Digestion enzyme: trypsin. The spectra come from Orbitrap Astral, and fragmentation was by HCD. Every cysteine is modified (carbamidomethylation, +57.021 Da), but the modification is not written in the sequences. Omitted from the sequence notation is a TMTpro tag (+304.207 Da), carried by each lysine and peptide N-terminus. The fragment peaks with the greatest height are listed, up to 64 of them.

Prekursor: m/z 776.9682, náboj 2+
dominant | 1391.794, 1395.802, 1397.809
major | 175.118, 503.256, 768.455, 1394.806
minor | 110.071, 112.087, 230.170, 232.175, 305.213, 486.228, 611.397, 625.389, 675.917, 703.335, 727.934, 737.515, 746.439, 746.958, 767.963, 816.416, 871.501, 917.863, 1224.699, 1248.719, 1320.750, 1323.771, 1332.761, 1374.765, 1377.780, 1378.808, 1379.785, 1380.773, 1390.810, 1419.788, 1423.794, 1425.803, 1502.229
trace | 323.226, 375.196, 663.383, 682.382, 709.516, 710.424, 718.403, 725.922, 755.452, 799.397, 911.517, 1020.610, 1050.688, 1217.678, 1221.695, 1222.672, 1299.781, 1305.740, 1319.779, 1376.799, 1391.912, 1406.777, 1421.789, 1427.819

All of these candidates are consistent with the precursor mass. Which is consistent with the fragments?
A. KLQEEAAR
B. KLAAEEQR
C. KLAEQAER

Option C.

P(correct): 0.99
Assigned peaks:
m/z 175.118: y1
m/z 375.196: y3
m/z 503.256: y4
m/z 703.335: y6
m/z 816.416: y7
m/z 737.515: b1
m/z 625.389: b6^2+
m/z 1378.808: b7
m/z 486.228: y4-NH3
m/z 799.397: y7-NH3
m/z 709.516: a1
m/z 767.963: parent-H2O^2+
m/z 768.455: parent-NH3^2+
m/z 112.087: immonium R-NH3
m/z 305.213: whole tag